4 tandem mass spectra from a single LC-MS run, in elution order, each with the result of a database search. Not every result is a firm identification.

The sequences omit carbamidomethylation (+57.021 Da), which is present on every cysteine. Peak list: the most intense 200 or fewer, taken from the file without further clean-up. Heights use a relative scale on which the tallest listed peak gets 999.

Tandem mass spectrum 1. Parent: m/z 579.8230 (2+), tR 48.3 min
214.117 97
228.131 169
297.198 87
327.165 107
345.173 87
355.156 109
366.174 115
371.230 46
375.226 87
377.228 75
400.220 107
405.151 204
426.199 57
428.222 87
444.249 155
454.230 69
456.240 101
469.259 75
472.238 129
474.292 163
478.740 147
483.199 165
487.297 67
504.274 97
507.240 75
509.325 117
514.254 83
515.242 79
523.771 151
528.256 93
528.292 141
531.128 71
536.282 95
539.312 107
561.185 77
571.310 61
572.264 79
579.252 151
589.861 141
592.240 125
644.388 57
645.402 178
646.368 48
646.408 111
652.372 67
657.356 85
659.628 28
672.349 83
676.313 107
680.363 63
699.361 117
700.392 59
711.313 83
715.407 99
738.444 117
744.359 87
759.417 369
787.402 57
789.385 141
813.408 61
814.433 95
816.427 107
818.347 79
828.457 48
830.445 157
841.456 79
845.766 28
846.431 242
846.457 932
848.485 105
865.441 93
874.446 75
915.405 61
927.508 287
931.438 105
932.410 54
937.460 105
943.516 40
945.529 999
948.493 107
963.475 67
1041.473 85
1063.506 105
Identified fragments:
m/z 375.23: y3
m/z 474.29: y4
m/z 644.39: y6
m/z 759.42: y7
m/z 846.46: y8
m/z 945.53: y9
m/z 214.12: b2
m/z 400.22: b4
m/z 515.24: b5
m/z 572.26: b6
m/z 828.46: y8-H2O
m/z 927.51: y9-H2O
m/z 571.31: p-NH3++
Proposed peptide: NVVSN(deam)GLVLDK, almost certain
Calculated mass: 1157.6292 Da | Backbone bonds with an ion: 7 of 10 | From protein: Isoleucine--tRNA ligase (ileS, A0A1M5S454) | Measured neutral mass: 1157.631 Da

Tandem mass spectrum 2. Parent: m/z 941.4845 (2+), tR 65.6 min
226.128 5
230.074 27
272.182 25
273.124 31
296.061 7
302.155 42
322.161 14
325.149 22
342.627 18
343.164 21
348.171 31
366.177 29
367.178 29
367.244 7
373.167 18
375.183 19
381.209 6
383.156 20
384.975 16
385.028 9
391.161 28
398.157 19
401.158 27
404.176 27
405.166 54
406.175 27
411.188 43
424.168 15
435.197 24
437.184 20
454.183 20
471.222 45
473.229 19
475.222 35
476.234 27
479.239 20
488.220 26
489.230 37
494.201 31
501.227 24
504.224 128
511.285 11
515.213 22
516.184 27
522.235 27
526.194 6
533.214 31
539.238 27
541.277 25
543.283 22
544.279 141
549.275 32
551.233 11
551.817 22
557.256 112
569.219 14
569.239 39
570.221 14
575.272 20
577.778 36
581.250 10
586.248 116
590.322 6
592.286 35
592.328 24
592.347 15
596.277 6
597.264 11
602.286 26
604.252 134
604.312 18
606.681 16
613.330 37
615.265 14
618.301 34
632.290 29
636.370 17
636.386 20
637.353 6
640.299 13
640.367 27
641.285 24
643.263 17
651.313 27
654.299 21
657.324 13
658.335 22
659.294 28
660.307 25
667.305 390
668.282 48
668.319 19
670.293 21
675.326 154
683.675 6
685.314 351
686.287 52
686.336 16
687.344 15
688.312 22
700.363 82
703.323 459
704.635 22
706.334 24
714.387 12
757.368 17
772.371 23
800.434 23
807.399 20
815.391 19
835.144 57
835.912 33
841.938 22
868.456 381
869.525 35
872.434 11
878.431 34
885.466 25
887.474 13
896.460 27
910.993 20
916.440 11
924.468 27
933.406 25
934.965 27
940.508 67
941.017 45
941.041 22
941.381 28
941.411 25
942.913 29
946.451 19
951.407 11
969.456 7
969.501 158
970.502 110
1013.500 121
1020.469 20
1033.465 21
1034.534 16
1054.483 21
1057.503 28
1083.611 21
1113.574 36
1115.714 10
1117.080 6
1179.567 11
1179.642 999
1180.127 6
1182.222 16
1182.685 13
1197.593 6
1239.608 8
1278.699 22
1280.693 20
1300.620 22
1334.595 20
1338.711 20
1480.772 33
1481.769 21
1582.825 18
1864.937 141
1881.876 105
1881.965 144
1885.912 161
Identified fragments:
m/z 381.21: y3
m/z 544.28: y4
m/z 700.36: y6
m/z 868.46: y8
m/z 969.50: y9
m/z 1179.64: y11
m/z 590.32: y11++
m/z 1278.70: y12
m/z 1480.77: y14
m/z 841.94: y16++
m/z 489.23: b5
m/z 604.25: b6
m/z 703.32: b7
m/z 1239.61: b13
m/z 1338.71: b14
m/z 471.22: b5-H2O
m/z 586.25: b6-H2O
m/z 685.31: b7-H2O
m/z 686.29: b7-NH3
m/z 675.33: a7
m/z 1881.97: p
m/z 970.50: y9 M+1
m/z 1481.77: y14 M+1
Proposed peptide: AQTTSDVPITPAGVYSFK, almost certain
Calculated mass: 1880.9520 Da | Backbone bonds with an ion: 11 of 17 | From protein: Outer membrane protein beta-barrel domain-containing protein (Fjoh_1311, A5FKD0) | Measured neutral mass: 1880.954 Da

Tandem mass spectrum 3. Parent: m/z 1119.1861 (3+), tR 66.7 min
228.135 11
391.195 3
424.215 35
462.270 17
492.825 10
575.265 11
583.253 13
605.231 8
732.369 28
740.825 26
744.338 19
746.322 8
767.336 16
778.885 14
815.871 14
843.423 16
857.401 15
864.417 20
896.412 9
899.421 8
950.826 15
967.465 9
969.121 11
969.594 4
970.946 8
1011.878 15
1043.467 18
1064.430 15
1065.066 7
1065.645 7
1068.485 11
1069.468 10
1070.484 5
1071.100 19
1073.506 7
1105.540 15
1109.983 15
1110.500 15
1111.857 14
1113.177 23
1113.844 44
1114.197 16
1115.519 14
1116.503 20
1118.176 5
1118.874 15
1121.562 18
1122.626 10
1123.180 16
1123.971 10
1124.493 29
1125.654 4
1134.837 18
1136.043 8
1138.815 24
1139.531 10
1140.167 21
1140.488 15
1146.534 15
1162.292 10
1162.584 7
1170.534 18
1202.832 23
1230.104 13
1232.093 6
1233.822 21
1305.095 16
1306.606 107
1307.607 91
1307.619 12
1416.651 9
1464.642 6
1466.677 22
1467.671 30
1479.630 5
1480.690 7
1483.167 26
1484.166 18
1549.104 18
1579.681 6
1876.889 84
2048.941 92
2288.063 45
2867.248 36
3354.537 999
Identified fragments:
m/z 424.22: y4
m/z 896.41: y8
m/z 1306.61: y13
m/z 228.14: b2
m/z 391.20: b3
m/z 732.37: b6
m/z 815.87: b13++
m/z 1876.89: b15
m/z 967.47: b16++
m/z 2048.94: b17
m/z 1073.51: b18++
m/z 2288.06: b20
m/z 1043.47: y20-NH3++
m/z 1136.04: b20-NH3++
m/z 1113.18: p-NH3+++
m/z 3354.54: p
m/z 1307.61: y13 M+1
m/z 1307.62: y13 M+1
Proposed peptide: LNYVNQNYKDYSQFVGDPAAGNPNNFYGGK as its M+1 isotope, less likely or LNYVNQNYKDYSQFVGDPAAGNPN(deam)NFYGGK, less likely or LNYVNQNYKDYSQFVGDPAAGNPNN(deam)FYGGK, less likely or LNYVNQNYKDYSQFVGDPAAGN(deam)PNNFYGGK, less likely
Measured neutral mass: 3354.536 Da (M+1 peak)

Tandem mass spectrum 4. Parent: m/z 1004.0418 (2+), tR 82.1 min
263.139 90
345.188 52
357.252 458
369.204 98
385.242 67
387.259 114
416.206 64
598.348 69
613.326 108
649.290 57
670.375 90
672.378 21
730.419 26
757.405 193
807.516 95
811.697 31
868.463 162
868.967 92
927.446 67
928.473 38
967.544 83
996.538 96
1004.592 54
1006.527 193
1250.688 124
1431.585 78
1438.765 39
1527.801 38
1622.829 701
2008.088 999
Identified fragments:
m/z 927.45: y8
m/z 1250.69: y11
m/z 1438.77: y13
m/z 1622.83: y15
m/z 868.46: y16++
m/z 385.24: b4
m/z 670.38: b7
m/z 757.41: b8
m/z 967.54: b10
m/z 868.97: y16++ M+1
Proposed peptide: TGILPSTSPLIVTDFFGNK, highly likely
Calculated mass: 2006.0724 Da | Backbone bonds with an ion: 7 of 18 | From protein: Iron complex outermembrane recepter protein (SAMN05444388_101451, A0A1M5GK54) | Measured neutral mass: 2006.069 Da

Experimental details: The sample was taken from Flavobacterium johnsoniae. Sample conditions: medium: CYE medium. The proteins were cleaved with trypsin. For these measurements the instrument was timsTOF Pro.